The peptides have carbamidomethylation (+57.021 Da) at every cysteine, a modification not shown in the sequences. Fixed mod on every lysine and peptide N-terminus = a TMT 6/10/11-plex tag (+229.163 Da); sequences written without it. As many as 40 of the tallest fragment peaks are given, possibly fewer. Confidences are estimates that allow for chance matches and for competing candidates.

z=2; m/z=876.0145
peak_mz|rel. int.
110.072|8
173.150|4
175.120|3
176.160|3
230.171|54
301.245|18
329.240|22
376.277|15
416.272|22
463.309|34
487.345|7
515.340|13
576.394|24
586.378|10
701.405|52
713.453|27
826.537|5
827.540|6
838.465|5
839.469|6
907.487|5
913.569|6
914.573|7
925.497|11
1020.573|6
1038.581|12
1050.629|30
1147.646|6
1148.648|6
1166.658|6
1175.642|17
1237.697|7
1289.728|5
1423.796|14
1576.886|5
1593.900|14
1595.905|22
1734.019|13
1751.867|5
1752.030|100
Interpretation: VSVADHSLHLSK
Confidence: confident, 99%
Chemical formula: C72[13C]8H133N19[15N]2O22 | Error: +0.1 ppm | Share of listed intensity explained: 65% | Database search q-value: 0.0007
Peaks accounted for: {"110.072": "immonium H", "230.171": "whole tag", "301.245": "a1", "329.240": "b1", "376.277": "y1", "416.272": "b2", "463.309": "y2", "487.345": "a3", "515.340": "b3", "576.394": "y3", "586.378": "b4", "701.405": "b5", "713.453": "y4", "826.537": "y5", "838.465": "b6", "907.487": "b7-H2O", "913.569": "y6", "925.497": "b7", "1020.573": "b8-H2O", "1038.581": "b8", "1050.629": "y7", "1147.646": "y8-H2O", "1148.648": "y8-H2O 13C", "1175.642": "b9"}

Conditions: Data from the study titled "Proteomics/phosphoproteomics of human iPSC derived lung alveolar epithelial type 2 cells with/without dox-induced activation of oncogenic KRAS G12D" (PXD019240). The material is from Homo sapiens. Recorded for this sample: strain: iPSC line with NKX2-1 GFP and SFTPC tdTomato reporters; material: iPSC-derived alveolar epithelial type 2 cells; genotype: doxycycline-inducible KRAS G12D in AAVS1; extract: whole proteome; tmt mix: doxycycline vs vehicle. The protease used was trypsin. MS/MS acquired on Q Exactive HF-X. Note that fragments of known charge are reported as if singly charged.